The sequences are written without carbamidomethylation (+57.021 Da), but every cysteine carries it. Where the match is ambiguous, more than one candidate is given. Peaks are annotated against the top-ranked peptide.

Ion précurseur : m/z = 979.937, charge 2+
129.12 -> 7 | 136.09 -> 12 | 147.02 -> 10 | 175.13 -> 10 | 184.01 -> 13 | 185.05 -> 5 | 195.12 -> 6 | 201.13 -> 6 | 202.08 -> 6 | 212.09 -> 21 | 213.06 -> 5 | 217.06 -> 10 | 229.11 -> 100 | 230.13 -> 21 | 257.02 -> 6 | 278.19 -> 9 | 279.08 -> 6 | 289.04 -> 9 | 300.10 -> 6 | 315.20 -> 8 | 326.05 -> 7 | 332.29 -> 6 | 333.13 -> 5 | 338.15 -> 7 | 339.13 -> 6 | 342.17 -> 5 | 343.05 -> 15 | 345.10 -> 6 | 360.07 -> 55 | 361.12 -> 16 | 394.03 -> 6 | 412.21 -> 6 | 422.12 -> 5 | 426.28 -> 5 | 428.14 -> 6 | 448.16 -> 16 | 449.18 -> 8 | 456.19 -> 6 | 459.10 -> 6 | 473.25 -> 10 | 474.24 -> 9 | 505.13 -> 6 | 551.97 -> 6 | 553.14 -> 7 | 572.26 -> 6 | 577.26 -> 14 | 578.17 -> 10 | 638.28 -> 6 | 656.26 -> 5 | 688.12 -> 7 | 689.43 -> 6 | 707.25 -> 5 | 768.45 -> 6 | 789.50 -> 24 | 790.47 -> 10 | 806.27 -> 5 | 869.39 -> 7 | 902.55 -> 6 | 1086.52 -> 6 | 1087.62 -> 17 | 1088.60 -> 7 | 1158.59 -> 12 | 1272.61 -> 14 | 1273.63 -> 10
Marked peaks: y1 at 147.02, y2 at 278.19, y4 at 448.16, y5 at 577.26, y7 at 869.39, b2 at 229.11, b3 at 360.07, b4 at 473.25, y1-H2O at 129.12, y6-NH3 at 689.43, b2-NH3 at 212.09, b3-H2O at 342.17, b3-NH3 at 343.05, b4-NH3 at 456.19, a2 at 201.13, a3 at 332.29, Imm-Y at 136.09, b3 13C at 361.12
Potential peptides:
1. NNMILCQTDYEEGLMK [99%]
Share of listed intensity explained: 47%
Bonds covered: 8 of 15
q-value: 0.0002
Observed mass: 1957.859 Da
Order not fixed by the main ion series: L5-D9, Y10-E11, G13-L14

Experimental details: The biological source of the sample is Rattus norvegicus. Experimental condition: material: cortical neuron lysate; time: 7 days in vitro; extract: GST-14-3-3 epsilon pull-down. The peptides come from proteins digested with trypsin. Note that the instrument was Orbitrap Fusion. Fragment m/z values are accurate only to about 0.5.